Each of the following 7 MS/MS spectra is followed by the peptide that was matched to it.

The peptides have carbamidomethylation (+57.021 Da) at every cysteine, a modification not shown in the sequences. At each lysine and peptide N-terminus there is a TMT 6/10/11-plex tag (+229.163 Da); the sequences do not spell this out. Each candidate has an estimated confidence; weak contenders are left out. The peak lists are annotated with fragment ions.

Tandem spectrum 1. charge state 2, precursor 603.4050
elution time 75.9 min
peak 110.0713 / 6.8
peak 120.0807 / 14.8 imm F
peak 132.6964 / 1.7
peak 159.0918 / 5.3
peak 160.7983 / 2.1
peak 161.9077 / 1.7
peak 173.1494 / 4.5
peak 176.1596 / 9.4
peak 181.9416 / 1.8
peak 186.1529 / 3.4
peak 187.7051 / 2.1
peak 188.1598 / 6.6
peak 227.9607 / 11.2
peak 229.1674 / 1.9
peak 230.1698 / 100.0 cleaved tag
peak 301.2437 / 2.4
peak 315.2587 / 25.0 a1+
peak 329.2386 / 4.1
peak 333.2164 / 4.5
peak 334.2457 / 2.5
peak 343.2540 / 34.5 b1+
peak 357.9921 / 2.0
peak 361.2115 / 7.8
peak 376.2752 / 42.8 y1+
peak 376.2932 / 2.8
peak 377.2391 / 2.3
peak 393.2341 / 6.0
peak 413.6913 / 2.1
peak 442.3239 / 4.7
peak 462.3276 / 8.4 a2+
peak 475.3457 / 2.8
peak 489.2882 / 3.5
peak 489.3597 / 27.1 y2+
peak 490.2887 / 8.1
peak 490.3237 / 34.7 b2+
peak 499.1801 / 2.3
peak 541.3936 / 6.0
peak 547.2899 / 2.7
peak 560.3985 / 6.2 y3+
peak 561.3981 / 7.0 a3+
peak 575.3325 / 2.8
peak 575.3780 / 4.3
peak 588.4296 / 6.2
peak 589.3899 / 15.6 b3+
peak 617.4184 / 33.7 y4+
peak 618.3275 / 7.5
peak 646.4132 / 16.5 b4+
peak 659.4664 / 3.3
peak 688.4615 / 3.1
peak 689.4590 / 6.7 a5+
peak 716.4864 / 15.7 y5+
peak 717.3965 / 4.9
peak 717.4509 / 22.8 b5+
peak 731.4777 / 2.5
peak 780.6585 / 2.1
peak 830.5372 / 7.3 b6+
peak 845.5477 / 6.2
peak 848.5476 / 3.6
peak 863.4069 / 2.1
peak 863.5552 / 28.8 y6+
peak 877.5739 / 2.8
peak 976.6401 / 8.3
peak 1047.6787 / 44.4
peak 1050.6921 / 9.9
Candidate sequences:
  LFVGALK	high, 95%
Mods: only the fixed ones
Observed mass: 1204.795 Da

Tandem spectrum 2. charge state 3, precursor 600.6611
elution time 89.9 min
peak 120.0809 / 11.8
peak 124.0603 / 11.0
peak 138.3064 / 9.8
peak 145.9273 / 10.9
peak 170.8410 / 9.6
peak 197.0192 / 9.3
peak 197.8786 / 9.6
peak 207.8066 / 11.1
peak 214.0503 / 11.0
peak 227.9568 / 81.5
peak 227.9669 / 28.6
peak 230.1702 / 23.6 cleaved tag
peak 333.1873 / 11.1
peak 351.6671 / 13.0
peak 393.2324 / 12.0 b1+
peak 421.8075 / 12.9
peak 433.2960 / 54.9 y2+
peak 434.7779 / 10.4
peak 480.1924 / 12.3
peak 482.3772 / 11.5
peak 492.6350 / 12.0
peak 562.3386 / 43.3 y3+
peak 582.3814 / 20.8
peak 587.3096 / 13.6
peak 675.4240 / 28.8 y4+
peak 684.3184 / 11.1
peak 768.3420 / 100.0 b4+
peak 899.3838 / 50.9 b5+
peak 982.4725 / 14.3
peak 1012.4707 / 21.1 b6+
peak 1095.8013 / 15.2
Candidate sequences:
  YMEDMLILEGK	very high, 99%
Mods: only the fixed ones
Observed mass: 1798.961 Da

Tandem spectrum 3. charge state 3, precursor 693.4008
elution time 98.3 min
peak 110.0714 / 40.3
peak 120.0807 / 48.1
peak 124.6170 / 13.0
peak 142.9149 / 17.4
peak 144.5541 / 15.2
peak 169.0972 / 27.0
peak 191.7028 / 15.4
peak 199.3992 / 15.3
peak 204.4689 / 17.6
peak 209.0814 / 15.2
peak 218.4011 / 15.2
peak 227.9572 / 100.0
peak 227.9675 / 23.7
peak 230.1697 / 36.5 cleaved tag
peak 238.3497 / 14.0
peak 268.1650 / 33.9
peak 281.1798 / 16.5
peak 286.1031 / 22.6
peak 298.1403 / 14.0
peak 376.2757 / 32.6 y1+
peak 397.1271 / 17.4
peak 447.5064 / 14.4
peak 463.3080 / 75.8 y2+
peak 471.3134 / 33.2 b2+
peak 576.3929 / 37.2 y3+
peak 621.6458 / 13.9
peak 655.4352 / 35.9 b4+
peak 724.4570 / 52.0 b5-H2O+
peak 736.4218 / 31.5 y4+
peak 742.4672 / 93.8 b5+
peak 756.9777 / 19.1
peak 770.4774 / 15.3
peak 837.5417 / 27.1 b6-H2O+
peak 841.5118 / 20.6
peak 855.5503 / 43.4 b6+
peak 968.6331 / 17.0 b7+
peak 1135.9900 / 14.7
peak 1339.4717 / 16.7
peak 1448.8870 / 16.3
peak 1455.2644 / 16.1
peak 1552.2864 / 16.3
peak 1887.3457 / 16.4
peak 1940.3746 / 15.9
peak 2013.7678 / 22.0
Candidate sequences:
  QLIASILSDTACLSK	very high, 99%
Mods: only the fixed ones
Observed mass: 2077.181 Da

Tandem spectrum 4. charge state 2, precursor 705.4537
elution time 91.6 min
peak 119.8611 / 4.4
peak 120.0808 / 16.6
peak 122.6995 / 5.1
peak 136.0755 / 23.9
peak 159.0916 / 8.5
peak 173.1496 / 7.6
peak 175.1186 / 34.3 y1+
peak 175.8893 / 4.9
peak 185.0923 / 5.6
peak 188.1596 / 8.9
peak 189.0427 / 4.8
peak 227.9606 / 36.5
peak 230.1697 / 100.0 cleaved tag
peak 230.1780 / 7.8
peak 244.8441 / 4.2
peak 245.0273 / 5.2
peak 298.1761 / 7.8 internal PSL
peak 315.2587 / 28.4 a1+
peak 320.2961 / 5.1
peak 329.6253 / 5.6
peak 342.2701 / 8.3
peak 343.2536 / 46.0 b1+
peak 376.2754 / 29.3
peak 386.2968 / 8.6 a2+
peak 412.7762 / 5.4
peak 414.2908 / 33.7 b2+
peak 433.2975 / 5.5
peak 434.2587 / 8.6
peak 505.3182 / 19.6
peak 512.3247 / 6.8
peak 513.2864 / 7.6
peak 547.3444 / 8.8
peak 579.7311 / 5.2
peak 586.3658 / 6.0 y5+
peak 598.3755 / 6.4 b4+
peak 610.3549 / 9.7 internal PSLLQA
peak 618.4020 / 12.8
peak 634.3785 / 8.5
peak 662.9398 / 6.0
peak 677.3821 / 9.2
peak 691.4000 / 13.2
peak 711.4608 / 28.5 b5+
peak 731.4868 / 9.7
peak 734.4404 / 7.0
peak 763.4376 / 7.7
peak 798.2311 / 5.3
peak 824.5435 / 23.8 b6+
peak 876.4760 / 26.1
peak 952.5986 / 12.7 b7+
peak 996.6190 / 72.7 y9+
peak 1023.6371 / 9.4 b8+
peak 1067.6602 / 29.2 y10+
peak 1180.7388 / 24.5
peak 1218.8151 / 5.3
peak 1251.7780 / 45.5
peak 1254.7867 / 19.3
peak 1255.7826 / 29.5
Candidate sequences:
  LAPSLLQALVR	very high, 99%
Mods: only the fixed ones
Observed mass: 1408.893 Da

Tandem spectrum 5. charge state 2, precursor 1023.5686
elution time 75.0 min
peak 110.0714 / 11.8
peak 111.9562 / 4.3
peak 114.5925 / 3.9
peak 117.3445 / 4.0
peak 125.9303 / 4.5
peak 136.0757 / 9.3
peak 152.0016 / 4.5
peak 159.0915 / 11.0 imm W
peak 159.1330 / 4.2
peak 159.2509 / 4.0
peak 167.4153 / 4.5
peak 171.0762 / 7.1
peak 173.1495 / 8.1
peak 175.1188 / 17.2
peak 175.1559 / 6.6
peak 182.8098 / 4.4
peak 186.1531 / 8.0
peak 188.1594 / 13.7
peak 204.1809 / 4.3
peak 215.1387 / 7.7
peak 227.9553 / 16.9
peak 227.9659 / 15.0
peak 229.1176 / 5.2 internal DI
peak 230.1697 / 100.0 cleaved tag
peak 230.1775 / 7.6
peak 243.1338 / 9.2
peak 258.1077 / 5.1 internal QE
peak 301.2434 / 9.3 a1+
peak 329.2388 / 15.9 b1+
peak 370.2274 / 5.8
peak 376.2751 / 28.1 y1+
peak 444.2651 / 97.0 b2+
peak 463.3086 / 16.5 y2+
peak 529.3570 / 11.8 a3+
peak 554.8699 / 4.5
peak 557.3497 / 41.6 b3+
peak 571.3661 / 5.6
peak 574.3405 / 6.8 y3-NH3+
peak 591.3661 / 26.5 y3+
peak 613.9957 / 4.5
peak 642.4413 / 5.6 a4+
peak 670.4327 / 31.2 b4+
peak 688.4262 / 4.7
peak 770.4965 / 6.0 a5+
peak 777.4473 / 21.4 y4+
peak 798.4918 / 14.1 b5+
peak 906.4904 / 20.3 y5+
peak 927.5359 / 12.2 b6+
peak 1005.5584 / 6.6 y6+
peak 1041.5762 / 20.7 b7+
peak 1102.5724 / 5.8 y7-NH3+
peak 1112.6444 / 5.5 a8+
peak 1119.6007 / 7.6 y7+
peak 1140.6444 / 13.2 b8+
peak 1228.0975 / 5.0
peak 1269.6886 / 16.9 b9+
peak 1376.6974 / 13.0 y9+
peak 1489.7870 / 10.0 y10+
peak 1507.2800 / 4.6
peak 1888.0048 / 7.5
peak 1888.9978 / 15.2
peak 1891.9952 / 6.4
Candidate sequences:
  VDIIQENVEWQSK	very high, 99%
Mods: only the fixed ones
Observed mass: 2045.123 Da

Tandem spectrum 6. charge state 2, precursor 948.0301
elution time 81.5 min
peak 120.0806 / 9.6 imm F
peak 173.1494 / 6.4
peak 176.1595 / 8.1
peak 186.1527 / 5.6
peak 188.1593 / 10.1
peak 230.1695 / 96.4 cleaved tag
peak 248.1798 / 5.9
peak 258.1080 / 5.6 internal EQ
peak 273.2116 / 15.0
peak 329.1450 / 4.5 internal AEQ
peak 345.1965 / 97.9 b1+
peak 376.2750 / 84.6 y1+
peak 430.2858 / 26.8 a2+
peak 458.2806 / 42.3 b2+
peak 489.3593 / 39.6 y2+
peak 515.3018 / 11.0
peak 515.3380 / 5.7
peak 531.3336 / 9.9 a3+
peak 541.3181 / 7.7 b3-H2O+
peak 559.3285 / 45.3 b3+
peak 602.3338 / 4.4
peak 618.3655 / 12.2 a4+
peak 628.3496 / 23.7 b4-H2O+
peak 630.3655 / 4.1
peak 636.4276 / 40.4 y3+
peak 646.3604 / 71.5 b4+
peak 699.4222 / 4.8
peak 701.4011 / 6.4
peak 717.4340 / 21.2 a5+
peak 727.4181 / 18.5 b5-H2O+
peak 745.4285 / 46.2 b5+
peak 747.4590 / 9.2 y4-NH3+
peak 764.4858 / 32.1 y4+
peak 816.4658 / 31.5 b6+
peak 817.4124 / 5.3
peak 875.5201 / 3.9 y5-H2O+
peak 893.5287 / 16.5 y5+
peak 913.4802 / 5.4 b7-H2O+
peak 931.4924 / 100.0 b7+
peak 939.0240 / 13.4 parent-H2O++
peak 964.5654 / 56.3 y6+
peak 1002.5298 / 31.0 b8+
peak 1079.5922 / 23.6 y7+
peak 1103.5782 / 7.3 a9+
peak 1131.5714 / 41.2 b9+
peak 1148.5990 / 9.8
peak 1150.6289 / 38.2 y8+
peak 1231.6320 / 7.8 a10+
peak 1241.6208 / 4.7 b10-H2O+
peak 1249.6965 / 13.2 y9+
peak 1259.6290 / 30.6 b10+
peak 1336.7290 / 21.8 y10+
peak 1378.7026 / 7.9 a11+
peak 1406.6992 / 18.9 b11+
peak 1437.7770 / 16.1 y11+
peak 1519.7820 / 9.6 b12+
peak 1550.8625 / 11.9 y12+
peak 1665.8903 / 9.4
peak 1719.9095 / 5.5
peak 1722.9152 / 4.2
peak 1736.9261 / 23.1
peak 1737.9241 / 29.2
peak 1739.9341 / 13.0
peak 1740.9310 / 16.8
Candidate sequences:
  DLTSVADAEQFLK	very high, 99%
Mods: only the fixed ones
Observed mass: 1894.046 Da

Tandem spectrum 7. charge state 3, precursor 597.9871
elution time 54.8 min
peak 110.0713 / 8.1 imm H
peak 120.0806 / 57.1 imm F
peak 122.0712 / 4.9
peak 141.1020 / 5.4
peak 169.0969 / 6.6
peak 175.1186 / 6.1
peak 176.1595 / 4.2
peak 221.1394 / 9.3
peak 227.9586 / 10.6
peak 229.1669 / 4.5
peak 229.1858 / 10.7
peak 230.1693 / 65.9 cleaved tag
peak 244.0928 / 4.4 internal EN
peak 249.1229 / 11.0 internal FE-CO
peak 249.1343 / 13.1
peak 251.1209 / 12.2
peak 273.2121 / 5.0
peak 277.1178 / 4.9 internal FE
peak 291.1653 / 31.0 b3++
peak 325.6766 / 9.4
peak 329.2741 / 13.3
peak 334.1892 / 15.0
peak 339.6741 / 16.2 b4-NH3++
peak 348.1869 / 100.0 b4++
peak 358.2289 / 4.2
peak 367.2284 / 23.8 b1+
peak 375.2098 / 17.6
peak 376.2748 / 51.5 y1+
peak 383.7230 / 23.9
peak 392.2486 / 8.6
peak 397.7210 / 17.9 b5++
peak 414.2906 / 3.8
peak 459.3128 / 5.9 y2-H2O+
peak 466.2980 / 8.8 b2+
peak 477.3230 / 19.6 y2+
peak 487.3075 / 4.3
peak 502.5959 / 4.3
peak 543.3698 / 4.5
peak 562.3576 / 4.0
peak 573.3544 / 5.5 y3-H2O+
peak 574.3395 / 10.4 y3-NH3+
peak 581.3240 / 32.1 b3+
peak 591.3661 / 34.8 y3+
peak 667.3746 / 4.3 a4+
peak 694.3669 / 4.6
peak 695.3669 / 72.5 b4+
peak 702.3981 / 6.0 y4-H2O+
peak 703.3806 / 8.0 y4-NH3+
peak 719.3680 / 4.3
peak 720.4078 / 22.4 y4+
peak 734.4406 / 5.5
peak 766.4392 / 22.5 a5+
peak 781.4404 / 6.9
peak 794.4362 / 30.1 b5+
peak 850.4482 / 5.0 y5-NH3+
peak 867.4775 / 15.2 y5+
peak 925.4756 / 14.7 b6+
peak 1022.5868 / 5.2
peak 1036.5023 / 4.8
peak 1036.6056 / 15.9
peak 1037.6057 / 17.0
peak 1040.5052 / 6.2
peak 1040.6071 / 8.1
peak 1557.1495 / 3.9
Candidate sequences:
  HVDNVMFENTK	very high, 99%
Mods: only the fixed ones
Observed mass: 1790.939 Da

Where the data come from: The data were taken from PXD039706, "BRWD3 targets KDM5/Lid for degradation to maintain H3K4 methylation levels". The sample analysed here came from Drosophila melanogaster. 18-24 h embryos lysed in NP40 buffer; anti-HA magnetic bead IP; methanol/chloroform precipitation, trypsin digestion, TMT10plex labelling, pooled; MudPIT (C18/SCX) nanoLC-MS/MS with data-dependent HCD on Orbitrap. Experimental condition: material: embryos; time: 18-24 h after egg laying; extract: anti-HA immunoprecipitation; mixed conditions: BRWD3-HA IP and Oregon-R control IP, 3 replicates each. Peptides were produced with trypsin as the protease. Fragment spectra were generated by HCD and measured on Orbitrap Fusion.